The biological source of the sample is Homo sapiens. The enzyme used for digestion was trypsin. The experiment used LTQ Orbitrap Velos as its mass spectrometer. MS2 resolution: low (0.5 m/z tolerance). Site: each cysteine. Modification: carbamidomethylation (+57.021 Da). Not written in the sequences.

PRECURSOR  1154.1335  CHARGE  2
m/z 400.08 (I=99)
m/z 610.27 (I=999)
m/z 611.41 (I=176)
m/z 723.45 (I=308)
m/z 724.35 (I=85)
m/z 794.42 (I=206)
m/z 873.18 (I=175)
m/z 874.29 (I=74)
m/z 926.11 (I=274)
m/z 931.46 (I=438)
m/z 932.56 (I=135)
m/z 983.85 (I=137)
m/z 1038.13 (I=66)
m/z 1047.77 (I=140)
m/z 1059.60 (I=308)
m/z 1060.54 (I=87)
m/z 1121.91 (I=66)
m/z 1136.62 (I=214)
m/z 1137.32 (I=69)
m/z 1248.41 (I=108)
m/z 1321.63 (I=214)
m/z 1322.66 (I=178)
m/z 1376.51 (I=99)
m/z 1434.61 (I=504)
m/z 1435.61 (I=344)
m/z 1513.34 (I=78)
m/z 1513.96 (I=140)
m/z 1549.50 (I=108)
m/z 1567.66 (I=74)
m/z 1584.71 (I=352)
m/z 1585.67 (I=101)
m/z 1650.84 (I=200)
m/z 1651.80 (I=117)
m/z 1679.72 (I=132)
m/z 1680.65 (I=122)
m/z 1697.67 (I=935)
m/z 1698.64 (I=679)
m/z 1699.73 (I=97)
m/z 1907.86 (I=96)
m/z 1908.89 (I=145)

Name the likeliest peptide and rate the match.
VNKDSLTDLYVQHAIPLPQR
Estimated confidence: almost certain

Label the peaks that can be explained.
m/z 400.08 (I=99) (y3)
m/z 610.27 (I=999) (y5)
m/z 611.41 (I=176) (y5 13C)
m/z 723.45 (I=308) (y6)
m/z 724.35 (I=85) (y6 13C)
m/z 794.42 (I=206) (y7)
m/z 873.18 (I=175) (b8)
m/z 874.29 (I=74) (b8 13C)
m/z 926.11 (I=274) (y16^2+)
m/z 931.46 (I=438) (y8)
m/z 932.56 (I=135) (y8 13C)
m/z 983.85 (I=137) (y17^2+)
m/z 1038.13 (I=66) (?)
m/z 1047.77 (I=140) (y18^2+)
m/z 1059.60 (I=308) (y9)
m/z 1060.54 (I=87) (y9 13C)
m/z 1121.91 (I=66) (?)
m/z 1136.62 (I=214) (?)
m/z 1137.32 (I=69) (?)
m/z 1248.41 (I=108) (b11)
m/z 1321.63 (I=214) (y11)
m/z 1322.66 (I=178) (y11 13C)
m/z 1376.51 (I=99) (b12)
m/z 1434.61 (I=504) (y12)
m/z 1435.61 (I=344) (y12 13C)
m/z 1513.34 (I=78) (?)
m/z 1513.96 (I=140) (?)
m/z 1549.50 (I=108) (y13)
m/z 1567.66 (I=74) (b14-NH3)
m/z 1584.71 (I=352) (b14)
m/z 1585.67 (I=101) (b14 13C)
m/z 1650.84 (I=200) (y14)
m/z 1651.80 (I=117) (y14 13C)
m/z 1679.72 (I=132) (b15-H2O)
m/z 1680.65 (I=122) (b15-H2O 13C)
m/z 1697.67 (I=935) (b15)
m/z 1698.64 (I=679) (b15 13C)
m/z 1699.73 (I=97) (?)
m/z 1907.86 (I=96) (b17)
m/z 1908.89 (I=145) (?)

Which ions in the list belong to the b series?
b8, b11, b12, b14, b15 and b17.

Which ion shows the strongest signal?
m/z 610.27, ion y5, the last 5 residues (PLPQR), charge 1+.

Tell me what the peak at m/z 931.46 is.
The ion observed at m/z 931.46 is y8. It represents the last 8 residues (HAIPLPQR), charge 1+.